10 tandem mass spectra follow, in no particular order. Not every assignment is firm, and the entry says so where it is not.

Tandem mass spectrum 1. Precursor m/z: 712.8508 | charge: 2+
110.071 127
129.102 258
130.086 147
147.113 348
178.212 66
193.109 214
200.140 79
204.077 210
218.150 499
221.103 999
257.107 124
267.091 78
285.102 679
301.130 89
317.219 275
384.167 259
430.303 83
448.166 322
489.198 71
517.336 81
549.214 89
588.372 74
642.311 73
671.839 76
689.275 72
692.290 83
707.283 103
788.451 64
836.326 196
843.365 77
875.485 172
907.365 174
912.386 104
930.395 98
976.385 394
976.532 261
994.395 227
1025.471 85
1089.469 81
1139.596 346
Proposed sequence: M[Oxidation]HYTSAEASIVAK picked at isotope +1
Estimated confidence: high, 99%
Lower-ranked matches: none close
Annotation: 147.113 -> y1, 218.150 -> y2, 317.219 -> y3, 430.303 -> y4, 517.336 -> y5, 588.372 -> y6, 788.451 -> y8, 875.485 -> y9, 976.532 -> y10, 1139.596 -> y11, 285.102 -> b2, 448.166 -> b3, 549.214 -> b4, 707.283 -> b6, 836.326 -> b7, 907.365 -> b8, 994.395 -> b9, 129.102 -> y1-18, 130.086 -> y1-17, 200.140 -> y2-18, 221.103 -> b2-64, 267.091 -> b2-18, 384.167 -> b3-64, 689.275 -> b6-18, 843.365 -> b8-64, 930.395 -> b9-64, 976.385 -> b9-18, 1089.469 -> b10-18, 257.107 -> a2, 301.130 -> int(HY), 110.071 -> H immonium

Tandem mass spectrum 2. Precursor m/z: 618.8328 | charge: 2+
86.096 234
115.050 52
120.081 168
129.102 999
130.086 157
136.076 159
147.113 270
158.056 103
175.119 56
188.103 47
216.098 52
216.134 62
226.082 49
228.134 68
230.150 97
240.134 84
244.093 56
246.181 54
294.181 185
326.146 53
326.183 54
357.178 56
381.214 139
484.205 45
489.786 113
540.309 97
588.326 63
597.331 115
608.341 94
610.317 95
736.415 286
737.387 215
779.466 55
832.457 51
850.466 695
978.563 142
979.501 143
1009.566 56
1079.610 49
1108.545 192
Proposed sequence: [Acetyl]-NTKLENLSFK picked at isotope +1
Estimated confidence: medium, 80%
Lower-ranked matches: [Acetyl]-N[Deamidated]TKLENLSFK [very low, 10%]
Deamidation and a 13C precursor both add about 1 Da.
Annotation (first sequence): 147.113 -> y1, 294.181 -> y2, 381.214 -> y3, 608.341 -> y5, 737.387 -> y6, 850.466 -> y7, 978.563 -> y8, 489.786 -> y8(2+), 1079.610 -> y9, 540.309 -> y9(2+), 129.102 -> y1-18, 130.086 -> y1-17, 832.457 -> y7-18, 610.317 -> b5-18, 216.098 -> int(EN-28), 226.082 -> int(EN-18), 228.134 -> int(NL), 230.150 -> int(TK), 244.093 -> int(EN), 357.178 -> int(LEN), 86.096 -> L/I immonium, 120.081 -> F immonium

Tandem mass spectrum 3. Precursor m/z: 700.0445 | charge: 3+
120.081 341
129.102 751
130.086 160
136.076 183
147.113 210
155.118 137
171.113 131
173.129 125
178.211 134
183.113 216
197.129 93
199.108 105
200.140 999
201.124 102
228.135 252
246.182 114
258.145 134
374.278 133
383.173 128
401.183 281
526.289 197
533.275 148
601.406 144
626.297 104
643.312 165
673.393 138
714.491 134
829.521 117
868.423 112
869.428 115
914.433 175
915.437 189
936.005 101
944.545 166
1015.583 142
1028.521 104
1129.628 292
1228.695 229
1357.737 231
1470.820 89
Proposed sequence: NLPTW[Oxidation]IEVNADDLNIKVK
Estimated confidence: high, 99%
Lower-ranked matches: none close
Annotation: 147.113 -> y1, 246.182 -> y2, 374.278 -> y3, 601.406 -> y5, 714.491 -> y6, 829.521 -> y7, 944.545 -> y8, 1015.583 -> y9, 1129.628 -> y10, 1228.695 -> y11, 1357.737 -> y12, 1470.820 -> y13, 936.005 -> y16(2+), 228.135 -> b2, 129.102 -> y1-18, 130.086 -> y1-17, 200.140 -> a2, 171.113 -> int(PT-28), 199.108 -> int(PT), 383.173 -> int(PTW[Oxidation]-18), 401.183 -> int(PTW[Oxidation]), 643.312 -> int(PTW[Oxidation]IE)

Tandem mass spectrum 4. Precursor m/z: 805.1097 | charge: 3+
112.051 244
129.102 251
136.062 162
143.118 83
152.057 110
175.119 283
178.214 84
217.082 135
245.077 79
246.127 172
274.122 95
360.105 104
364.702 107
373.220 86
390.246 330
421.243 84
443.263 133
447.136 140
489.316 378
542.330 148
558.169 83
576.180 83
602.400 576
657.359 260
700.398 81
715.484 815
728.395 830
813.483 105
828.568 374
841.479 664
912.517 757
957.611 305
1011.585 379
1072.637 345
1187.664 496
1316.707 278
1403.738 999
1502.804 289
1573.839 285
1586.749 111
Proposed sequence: no reliable match

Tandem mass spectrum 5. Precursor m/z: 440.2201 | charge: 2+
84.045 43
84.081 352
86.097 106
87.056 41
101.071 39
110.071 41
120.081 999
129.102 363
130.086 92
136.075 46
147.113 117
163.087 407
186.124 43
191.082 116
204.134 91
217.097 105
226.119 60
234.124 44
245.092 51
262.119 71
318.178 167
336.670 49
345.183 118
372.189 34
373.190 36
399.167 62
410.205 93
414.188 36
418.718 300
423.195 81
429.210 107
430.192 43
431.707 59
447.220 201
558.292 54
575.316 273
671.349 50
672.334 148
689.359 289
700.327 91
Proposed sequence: [Acetyl]-FNKENGK picked at isotope +1
Estimated confidence: fairly high, 90%
Lower-ranked matches: none close
Annotation: 147.113 -> y1, 204.134 -> y2, 318.178 -> y3, 447.220 -> y4, 575.316 -> y5, 689.359 -> y6, 345.183 -> y6(2+), 129.102 -> y1-18, 130.086 -> y1-17, 186.124 -> y2-18, 429.210 -> y4-18, 430.192 -> y4-17, 558.292 -> y5-17, 671.349 -> y6-18, 672.334 -> y6-17, 336.670 -> y6-17(2+), 372.189 -> int(NKE), 84.045 -> E-18 immonium, 84.081 -> K-17 immonium, 87.056 -> N immonium, 120.081 -> F immonium

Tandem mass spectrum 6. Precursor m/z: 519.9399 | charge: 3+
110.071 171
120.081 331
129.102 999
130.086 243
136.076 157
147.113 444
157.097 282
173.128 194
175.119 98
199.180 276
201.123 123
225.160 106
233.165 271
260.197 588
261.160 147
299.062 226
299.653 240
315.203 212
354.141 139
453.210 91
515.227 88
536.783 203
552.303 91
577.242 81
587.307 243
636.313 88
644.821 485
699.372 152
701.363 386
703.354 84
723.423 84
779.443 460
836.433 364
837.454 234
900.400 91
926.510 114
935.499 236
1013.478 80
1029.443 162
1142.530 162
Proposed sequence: [Acetyl]-LIDTHVHFYELK picked at isotope +1
Estimated confidence: fairly high, 90%
Lower-ranked matches: none close
Annotation: 147.113 -> y1, 260.197 -> y2, 552.303 -> y4, 699.372 -> y5, 836.433 -> y6, 935.499 -> y7, 536.783 -> y8(2+), 587.307 -> y9(2+), 644.821 -> y10(2+), 701.363 -> y11(2+), 129.102 -> y1-18, 130.086 -> y1-17, 636.313 -> y10-17(2+), 354.141 -> int(DTH), 453.210 -> int(DTHV), 577.242 -> int(HFYE), 110.071 -> H immonium, 120.081 -> F immonium, 136.076 -> Y immonium

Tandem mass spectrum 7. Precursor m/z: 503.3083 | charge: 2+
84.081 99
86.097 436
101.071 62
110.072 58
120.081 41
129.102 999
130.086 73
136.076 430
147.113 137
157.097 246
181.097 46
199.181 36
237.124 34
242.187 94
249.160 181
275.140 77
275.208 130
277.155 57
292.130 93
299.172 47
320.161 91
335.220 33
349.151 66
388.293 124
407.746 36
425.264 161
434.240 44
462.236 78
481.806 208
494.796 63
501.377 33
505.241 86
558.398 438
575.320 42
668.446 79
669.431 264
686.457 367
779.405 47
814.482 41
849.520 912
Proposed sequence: [Acetyl]-IYQGILKK picked at isotope +1
Estimated confidence: fairly high, 90%
Lower-ranked matches: none close
Annotation: 147.113 -> y1, 275.208 -> y2, 388.293 -> y3, 501.377 -> y4, 558.398 -> y5, 686.457 -> y6, 849.520 -> y7, 425.264 -> y7(2+), 129.102 -> y1-18, 130.086 -> y1-17, 669.431 -> y6-17, 335.220 -> y6-17(2+), 242.187 -> int(LK), 292.130 -> int(YQ), 299.172 -> int(QGI), 349.151 -> int(YQG), 462.236 -> int(YQGI), 84.081 -> K-17 immonium, 86.097 -> L/I immonium, 101.071 -> Q immonium, 136.076 -> Y immonium

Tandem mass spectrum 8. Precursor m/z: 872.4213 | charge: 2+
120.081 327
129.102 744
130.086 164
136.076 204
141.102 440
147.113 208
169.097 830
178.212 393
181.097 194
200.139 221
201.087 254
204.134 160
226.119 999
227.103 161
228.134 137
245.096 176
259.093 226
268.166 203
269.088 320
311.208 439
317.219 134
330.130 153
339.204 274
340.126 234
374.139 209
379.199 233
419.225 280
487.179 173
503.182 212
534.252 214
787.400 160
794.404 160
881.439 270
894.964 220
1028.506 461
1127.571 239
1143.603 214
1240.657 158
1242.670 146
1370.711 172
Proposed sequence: M[Oxidation]PEELVFSFLDSNAK picked at isotope +1
Estimated confidence: high, 99%
Lower-ranked matches: none close
Annotation: 147.113 -> y1, 419.225 -> y4, 534.252 -> y5, 794.404 -> y7, 881.439 -> y8, 1028.506 -> y9, 1127.571 -> y10, 1240.657 -> y11, 245.096 -> b2, 374.139 -> b3, 503.182 -> b4, 129.102 -> y1-18, 130.086 -> y1-17, 200.139 -> y2-18, 181.097 -> b2-64, 120.081 -> F immonium

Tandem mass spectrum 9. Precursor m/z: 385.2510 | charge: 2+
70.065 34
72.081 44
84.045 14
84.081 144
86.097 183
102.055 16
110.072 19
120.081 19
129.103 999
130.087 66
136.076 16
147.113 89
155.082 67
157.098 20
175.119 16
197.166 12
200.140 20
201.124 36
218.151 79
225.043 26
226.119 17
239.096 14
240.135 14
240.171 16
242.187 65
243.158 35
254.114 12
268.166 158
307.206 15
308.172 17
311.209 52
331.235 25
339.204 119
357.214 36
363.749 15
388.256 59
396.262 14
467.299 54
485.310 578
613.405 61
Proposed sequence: [Acetyl]-LKPGLAK picked at isotope +1
Estimated confidence: fairly high, 90%
Lower-ranked matches: none close
Annotation: 147.113 -> y1, 218.151 -> y2, 331.235 -> y3, 388.256 -> y4, 485.310 -> y5, 243.158 -> y5(2+), 613.405 -> y6, 307.206 -> y6(2+), 129.103 -> y1-18, 130.087 -> y1-17, 200.140 -> y2-18, 201.124 -> y2-17, 268.166 -> int(PGL), 339.204 -> int(PGLA), 396.262 -> int(KPGL), 70.065 -> P immonium, 84.081 -> K-17 immonium, 86.097 -> L/I immonium

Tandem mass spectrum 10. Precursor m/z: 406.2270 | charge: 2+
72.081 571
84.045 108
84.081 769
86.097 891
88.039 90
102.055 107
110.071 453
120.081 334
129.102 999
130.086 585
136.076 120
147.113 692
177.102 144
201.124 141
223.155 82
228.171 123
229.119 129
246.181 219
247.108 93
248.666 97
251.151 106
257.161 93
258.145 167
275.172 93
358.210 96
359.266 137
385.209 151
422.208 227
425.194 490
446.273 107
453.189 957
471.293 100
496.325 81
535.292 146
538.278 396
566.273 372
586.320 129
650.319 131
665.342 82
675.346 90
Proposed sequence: [Glu->pyro-Glu]-EGFHIVK
Estimated confidence: high, 99%
Lower-ranked matches: none close
Annotation: 147.113 -> y1, 246.181 -> y2, 359.266 -> y3, 496.325 -> y4, 248.666 -> y4(2+), 453.189 -> b4, 566.273 -> b5, 665.342 -> b6, 129.102 -> y1-18, 130.086 -> y1-17, 228.171 -> y2-18, 84.045 -> a1, 425.194 -> a4, 538.278 -> a5, 223.155 -> int(HI-28), 251.151 -> int(HI), 72.081 -> V immonium, 84.081 -> K-17 immonium, 86.097 -> L/I immonium, 102.055 -> E immonium, 110.071 -> H immonium, 120.081 -> F immonium

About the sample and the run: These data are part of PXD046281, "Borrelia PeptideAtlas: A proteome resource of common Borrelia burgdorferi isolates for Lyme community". Organism(s): Borreliella burgdorferi.